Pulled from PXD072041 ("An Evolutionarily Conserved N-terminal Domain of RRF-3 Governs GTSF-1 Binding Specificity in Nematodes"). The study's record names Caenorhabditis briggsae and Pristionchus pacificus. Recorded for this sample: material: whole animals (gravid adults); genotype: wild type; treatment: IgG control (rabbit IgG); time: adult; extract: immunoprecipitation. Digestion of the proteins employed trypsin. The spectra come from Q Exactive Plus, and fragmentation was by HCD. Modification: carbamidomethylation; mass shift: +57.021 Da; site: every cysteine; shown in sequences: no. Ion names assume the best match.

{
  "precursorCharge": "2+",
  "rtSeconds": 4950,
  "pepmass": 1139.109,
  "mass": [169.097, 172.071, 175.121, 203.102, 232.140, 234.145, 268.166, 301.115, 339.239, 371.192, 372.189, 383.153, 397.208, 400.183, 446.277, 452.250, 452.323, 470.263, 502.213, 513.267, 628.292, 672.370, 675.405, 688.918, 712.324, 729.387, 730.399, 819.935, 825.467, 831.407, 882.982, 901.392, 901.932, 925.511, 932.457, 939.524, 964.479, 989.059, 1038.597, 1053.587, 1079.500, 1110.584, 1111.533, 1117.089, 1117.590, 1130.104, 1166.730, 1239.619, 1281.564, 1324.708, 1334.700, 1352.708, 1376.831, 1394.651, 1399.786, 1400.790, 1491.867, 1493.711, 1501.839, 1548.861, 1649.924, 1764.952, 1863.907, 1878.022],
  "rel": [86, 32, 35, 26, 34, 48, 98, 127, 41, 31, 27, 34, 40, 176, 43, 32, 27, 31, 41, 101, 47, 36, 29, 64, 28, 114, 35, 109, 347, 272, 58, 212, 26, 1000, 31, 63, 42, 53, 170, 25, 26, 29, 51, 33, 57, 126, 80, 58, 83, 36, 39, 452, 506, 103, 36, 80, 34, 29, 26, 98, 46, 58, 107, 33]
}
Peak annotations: 175.121 -> y1 +R, 232.140 -> y2 +G, 446.277 -> y4 +TL, 672.370 -> y6 +PE, 729.387 -> y7 +G, 925.511 -> y9 +PV, 1038.597 -> y10 +I, 1376.831 -> y13 +PIK, 688.918 -> y13(2+), 1491.867 -> y14 +D, 1548.861 -> y15 +G, 1649.924 -> y16 +T, 825.467 -> y16(2+), 1764.952 -> y17 +D, 882.982 -> y17(2+), 1878.022 -> y18 +I, 939.524 -> y18(2+), 989.059 -> y19(2+) +V, 1053.587 -> y20(2+) +E, 1110.584 -> y21(2+) +N, 172.071 -> b2 +GN, 301.115 -> b3 +E, 400.183 -> b4 +V, 513.267 -> b5 +I, 628.292 -> b6 +D, 901.392 -> b9 +TGD, 1111.533 -> b11 +PI, 1239.619 -> b12 +K, 1352.708 -> b13 +I, 383.153 -> b4-NH3, 712.324 -> b7-NH3, 1334.700 -> b13-H2O, 372.189 -> a4, 1324.708 -> a13, 1130.104 -> precursor-H2O(2+), 339.239 -> int(PIK), 452.323 -> int(PIKI)
Best hit: GNEVIDTGDPIKIPVGPETLGR
Posterior probability: 99%
Other contenders: -
Modifications: none | Calculated monoisotopic mass: 2276.2012 Da | Intensity explained: 73% | Source protein: ATP synthase subunit beta (WBGene00272447, A0A454Y6G0) | Protein positions: 131-152 | Taxon: Pristionchus pacificus | Precursor neutral mass: 2276.203 Da